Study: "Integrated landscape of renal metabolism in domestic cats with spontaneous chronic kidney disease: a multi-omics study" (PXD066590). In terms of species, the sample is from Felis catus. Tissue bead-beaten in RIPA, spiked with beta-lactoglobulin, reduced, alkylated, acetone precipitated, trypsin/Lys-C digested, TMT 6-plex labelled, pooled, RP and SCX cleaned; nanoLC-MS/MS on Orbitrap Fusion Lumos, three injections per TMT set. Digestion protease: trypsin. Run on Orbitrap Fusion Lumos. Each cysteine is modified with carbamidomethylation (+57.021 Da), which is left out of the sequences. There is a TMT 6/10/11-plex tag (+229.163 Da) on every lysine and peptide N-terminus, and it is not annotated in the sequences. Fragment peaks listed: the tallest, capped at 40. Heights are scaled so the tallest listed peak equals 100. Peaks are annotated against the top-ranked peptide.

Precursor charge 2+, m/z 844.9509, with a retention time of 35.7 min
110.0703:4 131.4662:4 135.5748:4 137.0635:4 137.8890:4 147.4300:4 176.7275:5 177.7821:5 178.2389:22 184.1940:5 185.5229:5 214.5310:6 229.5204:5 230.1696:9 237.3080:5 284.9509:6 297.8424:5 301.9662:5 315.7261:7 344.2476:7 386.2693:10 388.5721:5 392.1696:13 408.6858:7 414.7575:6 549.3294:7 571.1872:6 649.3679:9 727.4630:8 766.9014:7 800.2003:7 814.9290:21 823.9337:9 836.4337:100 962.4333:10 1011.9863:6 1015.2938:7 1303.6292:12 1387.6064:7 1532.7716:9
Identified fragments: 392.1696 = y3+ +CGR; 962.4333 = y8+; 1303.6292 = y11+ +LVE; 386.2693 = b1+ +R; 727.4630 = b4+ +LVE; 549.3294 = b7++ +EQL; 649.3679 = b9++ +AE; 408.6858 = y7-NH3++; 836.4337 = parent-NH3++; 230.1696 = cleaved tag
Proposed peptide: RLVEEQLAECGR [90%]
Modified residues: only the fixed ones; Theoretical neutral mass: 1687.8878 Da; Precursor mass error: -0.4 ppm; Cleavages seen: 4 of 11; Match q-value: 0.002; Neutral mass: 1687.887 Da; Order not shown by the fragments: L2-E4, E5-L7, A8-E9, C10-R12